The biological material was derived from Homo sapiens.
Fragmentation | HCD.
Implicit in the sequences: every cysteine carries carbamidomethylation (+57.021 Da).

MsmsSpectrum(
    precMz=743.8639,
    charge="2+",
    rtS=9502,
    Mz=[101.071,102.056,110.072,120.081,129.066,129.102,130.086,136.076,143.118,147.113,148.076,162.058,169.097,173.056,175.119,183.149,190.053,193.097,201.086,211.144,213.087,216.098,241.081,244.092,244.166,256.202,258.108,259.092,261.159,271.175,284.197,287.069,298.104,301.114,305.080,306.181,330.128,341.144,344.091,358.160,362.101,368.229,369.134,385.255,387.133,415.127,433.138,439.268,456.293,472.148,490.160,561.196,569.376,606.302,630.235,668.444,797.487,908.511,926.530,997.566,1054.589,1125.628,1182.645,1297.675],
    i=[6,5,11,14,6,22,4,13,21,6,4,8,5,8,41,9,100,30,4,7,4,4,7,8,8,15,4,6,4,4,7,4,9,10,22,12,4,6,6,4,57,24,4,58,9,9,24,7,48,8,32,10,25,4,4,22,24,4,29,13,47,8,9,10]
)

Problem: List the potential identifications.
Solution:
1) [Acetyl]-M[Oxidation]DGAGAEEVLAPLR - 0.99

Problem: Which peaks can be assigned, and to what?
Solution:
- 101.071: int GA-CO
- 102.056: immonium E
- 129.066: int GA
- 162.058: a1
- 169.097: int AP
- 173.056: int DG
- 175.119: y1
- 183.149: int PL-CO
- 190.053: b1
- 201.086: int AE
- 211.144: int PL
- 241.081: b2-CH4SO
- 244.092: int DGA
- 258.108: int GAE
- 259.092: int EE
- 271.175: y2-NH3
- 284.197: int VLA
- 287.069: b2-H2O
- 298.104: b3-CH4SO
- 301.114: int DGAG
- 305.080: b2
- 330.128: int AEE
- 344.091: b3-H2O
- 358.160: int EEV
- 362.101: b3
- 368.229: y3-NH3
- 385.255: y3
- 415.127: b4-H2O
- 433.138: b4
- 439.268: y4-NH3
- 456.293: y4
- 472.148: b5-H2O
- 490.160: b5
- 561.196: b6
- 569.376: y5
- 668.444: y6
- 797.487: y7
- 908.511: y8-H2O
- 926.530: y8
- 997.566: y9
- 1054.589: y10
- 1125.628: y11
- 1182.645: y12
- 1297.675: y13

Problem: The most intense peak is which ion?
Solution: m/z 190.053 is assigned as b1, that is, the first residue (M), charge 1+.

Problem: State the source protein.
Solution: Glycine--tRNA ligase (GARS1, P41250), residues 55 to 68.